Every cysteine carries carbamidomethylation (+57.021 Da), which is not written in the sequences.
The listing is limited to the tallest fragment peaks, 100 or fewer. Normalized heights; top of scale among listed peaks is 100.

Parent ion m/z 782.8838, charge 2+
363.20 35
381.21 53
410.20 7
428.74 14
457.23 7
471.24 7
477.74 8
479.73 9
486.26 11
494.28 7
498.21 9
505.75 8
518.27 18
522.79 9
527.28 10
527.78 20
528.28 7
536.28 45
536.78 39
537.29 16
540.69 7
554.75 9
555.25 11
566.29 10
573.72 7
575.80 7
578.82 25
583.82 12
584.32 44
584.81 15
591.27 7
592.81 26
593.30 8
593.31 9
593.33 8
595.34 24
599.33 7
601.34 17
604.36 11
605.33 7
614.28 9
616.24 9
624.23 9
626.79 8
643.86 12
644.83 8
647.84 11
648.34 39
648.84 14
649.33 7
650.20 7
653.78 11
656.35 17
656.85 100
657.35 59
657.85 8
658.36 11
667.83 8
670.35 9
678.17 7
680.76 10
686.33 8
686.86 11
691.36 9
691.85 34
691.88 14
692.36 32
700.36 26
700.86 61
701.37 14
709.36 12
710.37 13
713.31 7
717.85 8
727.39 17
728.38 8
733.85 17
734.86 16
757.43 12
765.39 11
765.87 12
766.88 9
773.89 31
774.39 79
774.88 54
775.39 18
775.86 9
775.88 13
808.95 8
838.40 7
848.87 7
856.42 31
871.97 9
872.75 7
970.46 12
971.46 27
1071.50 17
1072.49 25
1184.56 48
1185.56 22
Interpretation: LQREEAENTLQSF
Assignment confidence: firm
Modified residues: none; Chemical formula: C66H105N19O25; Monoisotopic mass: 1563.7529 Da; Intensity explained: 29%; Cleavages seen: 8 of 12; From protein: Vimentin (VIM, P08670); Residues: 194-206; Stretches of unproven order: L1-E4, S12-F13
Fragment assignments: 381.21 [y3]; 494.28 [y4]; 595.34 [y5]; 709.36 [y6]; 527.28 [b4]; 656.35 [b5]; 727.39 [b6]; 856.42 [b7]; 970.46 [b8]; 1071.50 [b9]; 536.28 [b9^2]; 1184.56 [b10]; 656.85 [b11^2]; 363.20 [y3-18]; 710.37 [b6-17]; 773.89 [precursor-18^2]; 728.38 [b6 iso1]; 1185.56 [b10 iso1]

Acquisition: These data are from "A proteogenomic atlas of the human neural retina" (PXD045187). Organism(s): Homo sapiens. Sample conditions: material: neural retina; clinical group: healthy (no visual impairment). Protease used: chymotrypsin. Instrument: timsTOF Pro 2. Expect fragment mass errors of up to 0.5 m/z.